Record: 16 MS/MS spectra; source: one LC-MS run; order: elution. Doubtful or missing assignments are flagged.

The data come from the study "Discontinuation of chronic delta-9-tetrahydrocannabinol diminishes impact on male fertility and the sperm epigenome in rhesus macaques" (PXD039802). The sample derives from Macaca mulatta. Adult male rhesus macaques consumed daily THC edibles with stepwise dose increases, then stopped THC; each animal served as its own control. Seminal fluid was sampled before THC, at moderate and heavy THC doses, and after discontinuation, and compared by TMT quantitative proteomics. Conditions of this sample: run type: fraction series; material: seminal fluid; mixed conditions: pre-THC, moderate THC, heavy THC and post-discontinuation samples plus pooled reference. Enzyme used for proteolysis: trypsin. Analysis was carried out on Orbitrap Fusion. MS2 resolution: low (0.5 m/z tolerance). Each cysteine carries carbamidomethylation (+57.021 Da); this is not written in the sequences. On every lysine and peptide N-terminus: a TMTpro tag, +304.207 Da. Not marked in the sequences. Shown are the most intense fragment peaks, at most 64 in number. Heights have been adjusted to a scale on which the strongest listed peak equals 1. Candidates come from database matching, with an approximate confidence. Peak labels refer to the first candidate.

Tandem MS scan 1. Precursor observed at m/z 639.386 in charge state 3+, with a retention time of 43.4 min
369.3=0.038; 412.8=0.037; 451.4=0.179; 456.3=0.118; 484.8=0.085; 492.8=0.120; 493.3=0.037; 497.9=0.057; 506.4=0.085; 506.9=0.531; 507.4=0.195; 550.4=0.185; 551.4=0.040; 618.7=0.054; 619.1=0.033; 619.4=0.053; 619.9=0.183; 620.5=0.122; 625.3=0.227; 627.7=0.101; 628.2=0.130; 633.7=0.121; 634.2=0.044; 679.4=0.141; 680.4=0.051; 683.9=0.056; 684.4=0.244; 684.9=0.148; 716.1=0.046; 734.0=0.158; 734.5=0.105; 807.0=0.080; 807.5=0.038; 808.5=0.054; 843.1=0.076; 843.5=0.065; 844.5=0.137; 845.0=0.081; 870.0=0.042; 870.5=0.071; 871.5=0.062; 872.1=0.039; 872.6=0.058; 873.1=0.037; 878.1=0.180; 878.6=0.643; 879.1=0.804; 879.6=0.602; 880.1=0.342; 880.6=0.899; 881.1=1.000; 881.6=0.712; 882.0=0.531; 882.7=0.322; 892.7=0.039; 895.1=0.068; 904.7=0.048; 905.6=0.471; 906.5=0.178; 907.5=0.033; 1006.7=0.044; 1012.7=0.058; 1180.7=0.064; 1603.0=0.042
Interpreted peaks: no assignments
Possible sequences: unidentified
Observed mass: 1915.136 Da

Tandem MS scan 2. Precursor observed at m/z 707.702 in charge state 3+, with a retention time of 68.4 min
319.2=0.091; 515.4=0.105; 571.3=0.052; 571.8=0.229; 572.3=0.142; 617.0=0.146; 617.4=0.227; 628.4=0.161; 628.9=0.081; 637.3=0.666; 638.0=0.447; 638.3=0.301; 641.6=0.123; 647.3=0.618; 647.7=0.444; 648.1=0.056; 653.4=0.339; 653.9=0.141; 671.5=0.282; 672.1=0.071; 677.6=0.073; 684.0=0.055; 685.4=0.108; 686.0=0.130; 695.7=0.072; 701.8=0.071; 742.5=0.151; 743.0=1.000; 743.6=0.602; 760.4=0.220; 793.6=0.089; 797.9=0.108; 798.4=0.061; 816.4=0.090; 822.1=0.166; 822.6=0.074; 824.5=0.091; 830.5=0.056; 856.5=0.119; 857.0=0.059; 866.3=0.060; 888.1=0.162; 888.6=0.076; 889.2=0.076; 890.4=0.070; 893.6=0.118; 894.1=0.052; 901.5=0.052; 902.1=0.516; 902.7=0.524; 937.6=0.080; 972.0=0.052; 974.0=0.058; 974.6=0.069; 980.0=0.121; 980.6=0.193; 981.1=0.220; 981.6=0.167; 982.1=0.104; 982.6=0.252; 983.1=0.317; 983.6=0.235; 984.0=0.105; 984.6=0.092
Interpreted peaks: no assignments
Possible sequences: unidentified
Observed mass: 2120.084 Da

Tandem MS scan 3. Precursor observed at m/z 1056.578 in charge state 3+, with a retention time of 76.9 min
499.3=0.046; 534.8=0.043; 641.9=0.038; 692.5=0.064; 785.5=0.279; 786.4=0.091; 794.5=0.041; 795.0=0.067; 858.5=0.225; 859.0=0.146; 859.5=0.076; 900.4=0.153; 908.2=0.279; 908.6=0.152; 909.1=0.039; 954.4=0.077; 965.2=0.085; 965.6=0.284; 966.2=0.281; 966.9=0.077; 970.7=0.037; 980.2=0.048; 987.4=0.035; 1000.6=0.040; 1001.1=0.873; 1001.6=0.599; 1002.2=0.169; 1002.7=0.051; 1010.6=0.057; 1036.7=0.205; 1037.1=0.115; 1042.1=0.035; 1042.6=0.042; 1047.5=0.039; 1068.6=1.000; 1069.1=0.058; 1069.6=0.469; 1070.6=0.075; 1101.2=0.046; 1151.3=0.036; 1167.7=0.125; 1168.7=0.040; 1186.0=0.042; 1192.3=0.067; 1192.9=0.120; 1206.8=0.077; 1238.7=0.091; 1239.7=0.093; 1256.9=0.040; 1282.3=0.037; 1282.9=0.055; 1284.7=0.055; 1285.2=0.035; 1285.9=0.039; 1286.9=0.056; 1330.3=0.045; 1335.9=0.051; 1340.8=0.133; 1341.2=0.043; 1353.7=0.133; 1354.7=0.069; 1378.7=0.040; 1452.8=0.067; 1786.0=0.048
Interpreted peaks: no assignments
Possible sequences: unidentified
Observed mass: 3166.712 Da

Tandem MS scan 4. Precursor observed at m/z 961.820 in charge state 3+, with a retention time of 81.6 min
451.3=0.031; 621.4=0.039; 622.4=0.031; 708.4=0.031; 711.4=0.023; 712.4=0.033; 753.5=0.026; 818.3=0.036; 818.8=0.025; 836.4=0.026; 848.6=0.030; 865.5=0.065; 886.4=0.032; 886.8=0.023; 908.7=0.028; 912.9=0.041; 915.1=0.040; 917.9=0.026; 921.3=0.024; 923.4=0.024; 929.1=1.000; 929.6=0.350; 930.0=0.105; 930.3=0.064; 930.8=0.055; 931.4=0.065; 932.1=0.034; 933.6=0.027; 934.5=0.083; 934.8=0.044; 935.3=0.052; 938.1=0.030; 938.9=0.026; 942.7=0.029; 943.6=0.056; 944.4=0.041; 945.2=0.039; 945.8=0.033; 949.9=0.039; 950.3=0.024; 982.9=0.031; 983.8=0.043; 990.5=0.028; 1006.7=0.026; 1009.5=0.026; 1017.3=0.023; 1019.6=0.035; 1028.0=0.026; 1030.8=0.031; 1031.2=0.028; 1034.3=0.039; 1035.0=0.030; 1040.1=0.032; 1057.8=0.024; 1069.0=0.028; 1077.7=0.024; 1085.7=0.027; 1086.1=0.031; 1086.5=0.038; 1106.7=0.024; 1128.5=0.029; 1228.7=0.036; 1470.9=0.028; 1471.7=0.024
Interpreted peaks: no assignments
Possible sequences: no reliable match
Observed mass: 2882.438 Da

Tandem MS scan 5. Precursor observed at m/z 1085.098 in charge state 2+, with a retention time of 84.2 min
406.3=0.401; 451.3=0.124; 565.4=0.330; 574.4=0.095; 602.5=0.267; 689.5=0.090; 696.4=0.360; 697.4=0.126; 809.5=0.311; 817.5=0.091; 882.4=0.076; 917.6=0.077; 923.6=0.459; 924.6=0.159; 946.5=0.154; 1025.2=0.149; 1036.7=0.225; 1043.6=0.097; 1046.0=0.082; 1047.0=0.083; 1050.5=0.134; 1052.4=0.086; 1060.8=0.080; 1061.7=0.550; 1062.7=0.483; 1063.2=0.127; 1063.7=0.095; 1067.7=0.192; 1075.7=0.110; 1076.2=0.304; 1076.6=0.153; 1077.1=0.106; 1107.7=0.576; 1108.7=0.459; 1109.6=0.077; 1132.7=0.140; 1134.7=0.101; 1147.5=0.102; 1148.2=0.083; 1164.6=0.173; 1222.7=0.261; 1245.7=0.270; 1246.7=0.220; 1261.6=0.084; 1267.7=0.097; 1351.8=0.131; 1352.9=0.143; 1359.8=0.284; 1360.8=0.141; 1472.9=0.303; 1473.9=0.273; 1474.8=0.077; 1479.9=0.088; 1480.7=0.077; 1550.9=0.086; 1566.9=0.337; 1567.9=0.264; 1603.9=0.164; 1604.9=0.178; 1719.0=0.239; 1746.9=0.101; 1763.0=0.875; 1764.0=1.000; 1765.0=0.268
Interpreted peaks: no assignments
Possible sequences: unassigned
Observed mass: 2168.181 Da

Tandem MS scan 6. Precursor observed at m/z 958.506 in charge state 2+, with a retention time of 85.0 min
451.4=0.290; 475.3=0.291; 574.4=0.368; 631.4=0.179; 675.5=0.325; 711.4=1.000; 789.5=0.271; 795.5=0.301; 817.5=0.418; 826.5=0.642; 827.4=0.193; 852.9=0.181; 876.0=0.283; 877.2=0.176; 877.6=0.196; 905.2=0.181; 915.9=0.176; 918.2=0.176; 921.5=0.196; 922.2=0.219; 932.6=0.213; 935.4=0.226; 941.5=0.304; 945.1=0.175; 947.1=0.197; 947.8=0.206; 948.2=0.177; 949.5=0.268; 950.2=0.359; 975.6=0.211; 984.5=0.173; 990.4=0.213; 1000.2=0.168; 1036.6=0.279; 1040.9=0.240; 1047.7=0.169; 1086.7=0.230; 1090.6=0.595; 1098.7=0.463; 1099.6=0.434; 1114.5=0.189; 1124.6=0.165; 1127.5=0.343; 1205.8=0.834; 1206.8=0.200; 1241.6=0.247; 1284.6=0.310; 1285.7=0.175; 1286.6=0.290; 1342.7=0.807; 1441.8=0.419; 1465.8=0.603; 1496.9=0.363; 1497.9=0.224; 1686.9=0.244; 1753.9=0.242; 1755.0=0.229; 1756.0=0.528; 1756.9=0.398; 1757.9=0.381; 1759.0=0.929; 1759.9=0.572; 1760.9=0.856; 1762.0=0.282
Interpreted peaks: no assignments
Possible sequences: no confident match
Observed mass: 1914.997 Da

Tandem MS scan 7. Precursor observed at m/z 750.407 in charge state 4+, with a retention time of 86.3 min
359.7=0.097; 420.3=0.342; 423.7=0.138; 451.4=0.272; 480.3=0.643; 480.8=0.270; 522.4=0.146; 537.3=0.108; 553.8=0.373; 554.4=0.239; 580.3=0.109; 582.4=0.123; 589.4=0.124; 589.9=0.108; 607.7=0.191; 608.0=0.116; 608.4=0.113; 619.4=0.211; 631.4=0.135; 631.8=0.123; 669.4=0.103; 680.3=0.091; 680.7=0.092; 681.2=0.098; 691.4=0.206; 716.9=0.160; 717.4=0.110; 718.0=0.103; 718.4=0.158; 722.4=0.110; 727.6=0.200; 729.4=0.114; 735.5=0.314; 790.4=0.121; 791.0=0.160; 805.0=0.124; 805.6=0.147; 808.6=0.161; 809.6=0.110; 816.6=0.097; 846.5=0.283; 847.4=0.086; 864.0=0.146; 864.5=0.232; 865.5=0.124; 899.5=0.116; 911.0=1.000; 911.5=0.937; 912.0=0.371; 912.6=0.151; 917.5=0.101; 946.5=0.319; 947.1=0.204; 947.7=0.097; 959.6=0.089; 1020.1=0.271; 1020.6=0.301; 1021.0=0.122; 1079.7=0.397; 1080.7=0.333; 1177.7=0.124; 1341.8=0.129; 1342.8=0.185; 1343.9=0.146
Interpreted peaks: no assignments
Possible sequences: no peptide assigned
Observed mass: 2997.599 Da

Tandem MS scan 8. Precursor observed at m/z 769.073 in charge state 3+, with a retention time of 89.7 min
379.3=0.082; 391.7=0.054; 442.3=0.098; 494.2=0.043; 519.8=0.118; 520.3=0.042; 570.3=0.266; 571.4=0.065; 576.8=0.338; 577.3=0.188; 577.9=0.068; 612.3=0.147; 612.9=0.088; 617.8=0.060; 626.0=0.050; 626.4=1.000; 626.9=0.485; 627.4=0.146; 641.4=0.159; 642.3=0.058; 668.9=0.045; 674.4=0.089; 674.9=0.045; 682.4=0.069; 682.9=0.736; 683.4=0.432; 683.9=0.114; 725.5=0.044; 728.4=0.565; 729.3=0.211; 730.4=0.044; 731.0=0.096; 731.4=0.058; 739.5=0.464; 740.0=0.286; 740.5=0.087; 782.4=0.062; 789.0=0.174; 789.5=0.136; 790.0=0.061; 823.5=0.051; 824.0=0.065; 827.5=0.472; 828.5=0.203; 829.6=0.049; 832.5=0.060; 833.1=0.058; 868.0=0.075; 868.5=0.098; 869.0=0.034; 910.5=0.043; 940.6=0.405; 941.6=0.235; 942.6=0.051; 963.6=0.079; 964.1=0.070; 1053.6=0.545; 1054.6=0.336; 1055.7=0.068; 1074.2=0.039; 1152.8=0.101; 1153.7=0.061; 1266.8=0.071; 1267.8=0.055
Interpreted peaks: no assignments
Possible sequences: no reliable match
Observed mass: 2304.197 Da

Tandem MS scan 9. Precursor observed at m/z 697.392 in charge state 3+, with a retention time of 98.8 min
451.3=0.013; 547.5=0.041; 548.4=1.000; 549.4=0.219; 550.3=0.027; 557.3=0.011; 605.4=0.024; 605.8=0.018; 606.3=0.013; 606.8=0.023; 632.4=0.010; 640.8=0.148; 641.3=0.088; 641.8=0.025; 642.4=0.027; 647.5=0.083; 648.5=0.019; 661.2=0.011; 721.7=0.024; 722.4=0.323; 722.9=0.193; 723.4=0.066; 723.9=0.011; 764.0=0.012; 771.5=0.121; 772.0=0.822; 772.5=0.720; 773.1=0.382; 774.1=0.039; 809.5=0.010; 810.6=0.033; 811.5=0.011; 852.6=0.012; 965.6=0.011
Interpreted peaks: no assignments
Possible sequences: no confident match
Observed mass: 2089.154 Da

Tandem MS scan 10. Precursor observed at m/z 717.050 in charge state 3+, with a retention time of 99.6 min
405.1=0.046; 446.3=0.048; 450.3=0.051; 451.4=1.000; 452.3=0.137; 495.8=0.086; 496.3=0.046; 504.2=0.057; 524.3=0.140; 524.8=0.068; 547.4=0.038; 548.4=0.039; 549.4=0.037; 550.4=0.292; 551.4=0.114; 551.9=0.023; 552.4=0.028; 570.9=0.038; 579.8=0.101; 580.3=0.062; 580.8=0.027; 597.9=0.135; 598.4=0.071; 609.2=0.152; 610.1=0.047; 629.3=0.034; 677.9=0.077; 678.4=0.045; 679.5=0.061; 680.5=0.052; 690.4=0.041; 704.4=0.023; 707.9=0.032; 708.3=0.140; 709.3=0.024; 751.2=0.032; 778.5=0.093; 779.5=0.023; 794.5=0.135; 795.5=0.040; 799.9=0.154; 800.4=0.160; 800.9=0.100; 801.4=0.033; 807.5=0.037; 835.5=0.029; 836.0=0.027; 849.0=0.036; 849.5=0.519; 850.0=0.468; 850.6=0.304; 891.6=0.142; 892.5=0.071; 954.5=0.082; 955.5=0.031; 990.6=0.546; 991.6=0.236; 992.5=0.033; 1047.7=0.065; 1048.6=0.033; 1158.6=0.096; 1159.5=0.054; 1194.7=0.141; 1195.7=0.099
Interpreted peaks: no assignments
Possible sequences: no peptide assigned
Observed mass: 2148.128 Da

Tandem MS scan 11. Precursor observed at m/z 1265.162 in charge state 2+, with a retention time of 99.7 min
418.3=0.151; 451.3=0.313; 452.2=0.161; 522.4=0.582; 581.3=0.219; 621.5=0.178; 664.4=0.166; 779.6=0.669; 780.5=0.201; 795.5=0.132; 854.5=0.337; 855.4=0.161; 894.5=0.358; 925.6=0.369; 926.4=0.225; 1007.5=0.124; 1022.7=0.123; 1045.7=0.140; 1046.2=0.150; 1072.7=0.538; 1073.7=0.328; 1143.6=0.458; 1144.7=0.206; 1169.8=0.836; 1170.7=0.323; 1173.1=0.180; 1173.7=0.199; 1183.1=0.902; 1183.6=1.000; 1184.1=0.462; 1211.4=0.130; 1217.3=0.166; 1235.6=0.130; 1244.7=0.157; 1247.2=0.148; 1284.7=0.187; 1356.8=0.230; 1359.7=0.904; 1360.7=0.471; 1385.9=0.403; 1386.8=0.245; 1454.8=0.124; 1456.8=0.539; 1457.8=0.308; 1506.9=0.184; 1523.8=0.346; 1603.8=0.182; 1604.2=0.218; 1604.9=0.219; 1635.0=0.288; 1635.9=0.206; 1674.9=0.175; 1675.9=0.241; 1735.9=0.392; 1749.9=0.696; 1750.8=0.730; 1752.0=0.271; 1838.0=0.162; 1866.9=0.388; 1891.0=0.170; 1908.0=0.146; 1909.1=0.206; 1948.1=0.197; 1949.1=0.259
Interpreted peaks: no assignments
Possible sequences: no reliable match
Observed mass: 2528.309 Da

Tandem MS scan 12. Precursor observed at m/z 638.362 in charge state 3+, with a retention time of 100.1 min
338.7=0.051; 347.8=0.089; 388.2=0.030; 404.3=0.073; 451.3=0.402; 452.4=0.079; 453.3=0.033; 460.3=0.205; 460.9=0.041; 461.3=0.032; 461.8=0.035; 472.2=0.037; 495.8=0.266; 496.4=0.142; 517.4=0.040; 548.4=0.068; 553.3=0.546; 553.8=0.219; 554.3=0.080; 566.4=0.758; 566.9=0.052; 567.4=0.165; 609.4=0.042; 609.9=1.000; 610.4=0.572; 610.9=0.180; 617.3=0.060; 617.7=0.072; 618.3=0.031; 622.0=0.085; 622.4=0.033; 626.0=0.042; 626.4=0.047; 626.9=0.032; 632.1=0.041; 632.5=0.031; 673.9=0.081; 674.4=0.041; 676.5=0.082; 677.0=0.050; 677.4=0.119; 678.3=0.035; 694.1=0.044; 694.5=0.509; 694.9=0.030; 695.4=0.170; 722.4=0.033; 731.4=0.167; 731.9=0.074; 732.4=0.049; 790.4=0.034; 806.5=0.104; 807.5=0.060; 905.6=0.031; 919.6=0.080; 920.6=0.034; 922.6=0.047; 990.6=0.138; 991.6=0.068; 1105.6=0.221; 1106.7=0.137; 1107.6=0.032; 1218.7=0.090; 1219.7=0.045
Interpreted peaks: no assignments
Possible sequences: no reliable match
Observed mass: 1912.064 Da

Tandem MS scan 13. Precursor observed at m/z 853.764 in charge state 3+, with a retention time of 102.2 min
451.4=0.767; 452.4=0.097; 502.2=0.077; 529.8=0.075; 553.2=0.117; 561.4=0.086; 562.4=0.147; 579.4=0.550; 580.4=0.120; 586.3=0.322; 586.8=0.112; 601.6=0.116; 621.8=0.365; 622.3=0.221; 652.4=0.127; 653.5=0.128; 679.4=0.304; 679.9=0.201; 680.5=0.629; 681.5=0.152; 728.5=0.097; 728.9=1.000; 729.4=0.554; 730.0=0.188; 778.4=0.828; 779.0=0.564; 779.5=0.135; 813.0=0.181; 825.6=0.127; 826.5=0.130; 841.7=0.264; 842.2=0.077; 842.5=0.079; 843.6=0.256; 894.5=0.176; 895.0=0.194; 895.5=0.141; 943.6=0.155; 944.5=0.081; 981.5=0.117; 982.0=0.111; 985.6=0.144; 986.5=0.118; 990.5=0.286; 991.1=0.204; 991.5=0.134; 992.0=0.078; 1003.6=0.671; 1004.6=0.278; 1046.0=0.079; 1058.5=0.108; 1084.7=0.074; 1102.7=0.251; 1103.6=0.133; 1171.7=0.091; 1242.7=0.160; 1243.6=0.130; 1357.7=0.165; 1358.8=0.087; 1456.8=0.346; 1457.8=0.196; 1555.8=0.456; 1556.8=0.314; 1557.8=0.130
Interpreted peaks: no assignments
Possible sequences: not identified
Observed mass: 2558.270 Da

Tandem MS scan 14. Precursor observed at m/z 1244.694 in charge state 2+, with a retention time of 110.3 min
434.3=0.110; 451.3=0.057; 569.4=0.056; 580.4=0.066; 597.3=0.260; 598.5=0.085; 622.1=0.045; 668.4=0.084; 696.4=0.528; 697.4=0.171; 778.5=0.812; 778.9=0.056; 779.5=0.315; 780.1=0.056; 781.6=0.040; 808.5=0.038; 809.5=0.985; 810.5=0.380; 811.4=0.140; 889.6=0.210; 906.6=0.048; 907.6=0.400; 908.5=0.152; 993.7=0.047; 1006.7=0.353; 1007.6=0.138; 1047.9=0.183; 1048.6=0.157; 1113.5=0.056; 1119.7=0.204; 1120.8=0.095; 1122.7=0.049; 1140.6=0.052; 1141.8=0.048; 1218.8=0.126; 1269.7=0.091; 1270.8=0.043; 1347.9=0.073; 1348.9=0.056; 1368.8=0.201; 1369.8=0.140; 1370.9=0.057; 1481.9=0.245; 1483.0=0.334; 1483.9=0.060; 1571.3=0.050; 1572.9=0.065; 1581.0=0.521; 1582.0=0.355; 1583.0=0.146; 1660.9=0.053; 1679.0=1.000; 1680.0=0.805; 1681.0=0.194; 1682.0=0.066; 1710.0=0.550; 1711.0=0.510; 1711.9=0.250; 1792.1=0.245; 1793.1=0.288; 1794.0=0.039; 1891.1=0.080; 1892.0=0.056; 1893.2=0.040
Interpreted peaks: no assignments
Possible sequences: no reliable match
Observed mass: 2487.373 Da

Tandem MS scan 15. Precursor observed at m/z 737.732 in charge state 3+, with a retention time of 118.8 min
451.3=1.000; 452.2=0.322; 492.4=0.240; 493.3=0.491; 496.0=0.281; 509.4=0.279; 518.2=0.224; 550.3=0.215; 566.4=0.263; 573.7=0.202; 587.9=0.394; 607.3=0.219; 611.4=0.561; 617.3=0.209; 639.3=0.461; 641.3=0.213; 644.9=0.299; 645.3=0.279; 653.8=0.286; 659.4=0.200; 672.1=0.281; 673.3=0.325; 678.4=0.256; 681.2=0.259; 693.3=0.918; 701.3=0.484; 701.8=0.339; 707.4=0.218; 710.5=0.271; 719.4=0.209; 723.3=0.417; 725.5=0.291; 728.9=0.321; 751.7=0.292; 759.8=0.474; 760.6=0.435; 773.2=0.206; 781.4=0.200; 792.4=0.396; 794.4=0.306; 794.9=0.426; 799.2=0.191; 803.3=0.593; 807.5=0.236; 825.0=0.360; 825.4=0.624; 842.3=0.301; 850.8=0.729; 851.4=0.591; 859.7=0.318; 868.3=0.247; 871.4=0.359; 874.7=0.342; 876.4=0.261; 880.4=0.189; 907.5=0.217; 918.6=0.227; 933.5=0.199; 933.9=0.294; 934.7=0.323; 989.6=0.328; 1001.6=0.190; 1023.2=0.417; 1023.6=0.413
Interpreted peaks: y4 = 493.3, b9 2+ = 653.8, y6 = 693.3, b10 2+ = 710.5, b11 2+ = 759.8, y14 2+ = 781.4, y7 = 792.4, b12 2+ = 803.3, b5 = 876.4, b14 2+ = 933.5, b6 = 989.6
Possible sequences: {"ETDLLLDDSLVSIFGNR": "90%"}
Elemental formula: C91[13C]7H160N22[15N]2O33
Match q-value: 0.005
Observed mass: 2210.174 Da
Order taken from the database: E1-D3, D7-S9, G15-R17

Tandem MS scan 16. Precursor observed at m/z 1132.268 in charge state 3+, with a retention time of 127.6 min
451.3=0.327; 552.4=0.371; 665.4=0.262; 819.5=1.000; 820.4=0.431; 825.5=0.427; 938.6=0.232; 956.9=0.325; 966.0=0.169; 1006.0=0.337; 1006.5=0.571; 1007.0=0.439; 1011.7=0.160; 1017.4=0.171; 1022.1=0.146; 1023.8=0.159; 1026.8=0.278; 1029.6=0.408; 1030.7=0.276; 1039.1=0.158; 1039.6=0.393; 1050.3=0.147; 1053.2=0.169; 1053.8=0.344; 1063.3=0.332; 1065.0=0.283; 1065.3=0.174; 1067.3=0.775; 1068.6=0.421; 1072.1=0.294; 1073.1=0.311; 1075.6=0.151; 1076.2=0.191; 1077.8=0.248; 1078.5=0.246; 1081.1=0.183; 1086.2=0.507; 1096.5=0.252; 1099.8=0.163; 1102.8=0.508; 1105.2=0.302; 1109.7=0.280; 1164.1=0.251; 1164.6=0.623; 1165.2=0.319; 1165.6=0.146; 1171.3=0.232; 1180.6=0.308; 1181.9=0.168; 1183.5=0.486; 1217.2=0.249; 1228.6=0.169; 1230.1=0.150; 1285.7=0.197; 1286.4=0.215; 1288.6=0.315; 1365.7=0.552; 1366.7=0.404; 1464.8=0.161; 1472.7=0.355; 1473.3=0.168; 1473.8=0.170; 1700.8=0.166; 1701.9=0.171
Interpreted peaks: no assignments
Possible sequences: unidentified
Observed mass: 3393.782 Da